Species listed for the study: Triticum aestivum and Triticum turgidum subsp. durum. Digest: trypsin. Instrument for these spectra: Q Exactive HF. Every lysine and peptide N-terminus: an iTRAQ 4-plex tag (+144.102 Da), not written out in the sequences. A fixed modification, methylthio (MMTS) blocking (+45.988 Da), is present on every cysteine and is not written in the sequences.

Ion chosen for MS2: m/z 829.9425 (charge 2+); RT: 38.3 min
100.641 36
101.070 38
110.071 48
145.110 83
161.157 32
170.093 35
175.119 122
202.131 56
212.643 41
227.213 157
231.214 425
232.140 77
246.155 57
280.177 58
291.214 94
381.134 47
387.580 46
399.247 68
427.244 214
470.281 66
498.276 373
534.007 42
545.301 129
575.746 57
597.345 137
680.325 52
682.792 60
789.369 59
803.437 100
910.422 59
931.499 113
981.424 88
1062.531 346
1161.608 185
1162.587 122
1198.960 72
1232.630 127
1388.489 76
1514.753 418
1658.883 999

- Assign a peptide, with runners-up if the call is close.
  GGPAAVMQSAATLNAR
Chance of being right: 99%

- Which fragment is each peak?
  1658.883 → prec
498.276 → b5
1062.531 → y10
427.244 → b4
1161.608 → y11
597.345 → b6
1232.630 → y12
175.119 → y1
931.499 → y9
803.437 → y8
145.110 → tag ion
399.247 → a4
470.281 → a5
246.155 → y2
202.131 → b1
101.070 → Imm-Q

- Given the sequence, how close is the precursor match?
  m/z calculated: 829.9419. Resulting error: +0.8 ppm.

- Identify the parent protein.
  SMP domain-containing protein (TRITD_5Av1G203100, A0A9R0U0H1, Triticum turgidum), residues 62 to 77 (shared; other genes: 2).

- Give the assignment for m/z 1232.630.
  The annotation at m/z 1232.630 is y12, which stands for the last 12 residues (AVMQSAATLNAR), charge 1+.

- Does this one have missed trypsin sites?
  There are none.